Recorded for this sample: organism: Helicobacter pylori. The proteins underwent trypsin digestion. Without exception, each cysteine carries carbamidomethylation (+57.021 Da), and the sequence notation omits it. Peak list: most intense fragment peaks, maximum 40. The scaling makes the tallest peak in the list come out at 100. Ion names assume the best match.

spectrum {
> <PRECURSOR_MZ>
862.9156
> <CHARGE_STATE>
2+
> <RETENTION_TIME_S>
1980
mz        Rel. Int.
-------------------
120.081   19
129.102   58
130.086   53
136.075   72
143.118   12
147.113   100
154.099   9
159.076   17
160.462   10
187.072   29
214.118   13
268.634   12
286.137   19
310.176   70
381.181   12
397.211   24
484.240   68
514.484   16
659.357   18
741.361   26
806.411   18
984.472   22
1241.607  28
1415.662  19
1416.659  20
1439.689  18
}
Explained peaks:
  147.113 y1
  136.075 imm. Y
  310.176 y2
  484.240 y4
  129.102 y1-H2O
  130.086 y1-NH3
  187.072 b2
  1241.607 b11
  741.361 y6
  397.211 y3
  984.472 b9
  1416.659 b13 13C
  286.137 b3
  1415.662 b13
  1439.689 y12
  159.076 a2
  214.118 int(VN)
Matches:
1) DAVNEALRDWASSYK (prob. 0.99)
Elemental formula: C75H113N21O26 | Precursor mass error: +0.0 ppm | Source protein: Tryptophan synthase beta chain (trpB, P56142) | Taxon: Helicobacter pylori | Precursor neutral mass: 1723.817 Da